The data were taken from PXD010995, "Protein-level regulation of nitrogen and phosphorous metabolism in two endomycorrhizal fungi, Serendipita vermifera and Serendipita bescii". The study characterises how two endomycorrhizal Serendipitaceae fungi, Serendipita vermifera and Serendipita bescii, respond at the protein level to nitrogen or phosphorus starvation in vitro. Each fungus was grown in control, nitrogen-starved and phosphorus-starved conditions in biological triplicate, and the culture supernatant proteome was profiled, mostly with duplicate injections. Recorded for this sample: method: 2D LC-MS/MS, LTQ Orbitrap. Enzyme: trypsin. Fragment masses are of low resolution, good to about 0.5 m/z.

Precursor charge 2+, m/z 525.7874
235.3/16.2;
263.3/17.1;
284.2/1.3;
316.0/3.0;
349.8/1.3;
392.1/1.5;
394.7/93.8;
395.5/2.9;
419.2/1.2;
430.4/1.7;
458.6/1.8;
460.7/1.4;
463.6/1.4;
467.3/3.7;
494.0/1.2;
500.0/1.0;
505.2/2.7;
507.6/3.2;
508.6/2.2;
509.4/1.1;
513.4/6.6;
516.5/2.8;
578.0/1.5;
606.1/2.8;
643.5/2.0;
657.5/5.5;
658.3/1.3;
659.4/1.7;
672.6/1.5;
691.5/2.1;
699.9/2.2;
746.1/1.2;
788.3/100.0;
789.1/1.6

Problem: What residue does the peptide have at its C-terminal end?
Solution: It is lysine (K).

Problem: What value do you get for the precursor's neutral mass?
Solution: The calculation (m/z − 1.00728) × 2 returns 1049.560 Da.

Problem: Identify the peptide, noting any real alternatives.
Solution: VYPWLSASK
ID confidence: 99%

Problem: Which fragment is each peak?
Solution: a2 235.3, b2 263.3, y7++ 394.7, y8-H2O++ 467.3, y5 505.2, y7 788.3, y7 13C 789.1

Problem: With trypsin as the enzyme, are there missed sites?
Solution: Missed sites: 0.

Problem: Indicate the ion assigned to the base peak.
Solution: That's y7 at m/z 788.3, in other words the last 7 residues (PWLSASK), charge 1+.

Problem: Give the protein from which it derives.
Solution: Glycoside hydrolase family 32 protein (M408DRAFT_119217, A0A0C2WTK1), residues 603 to 611.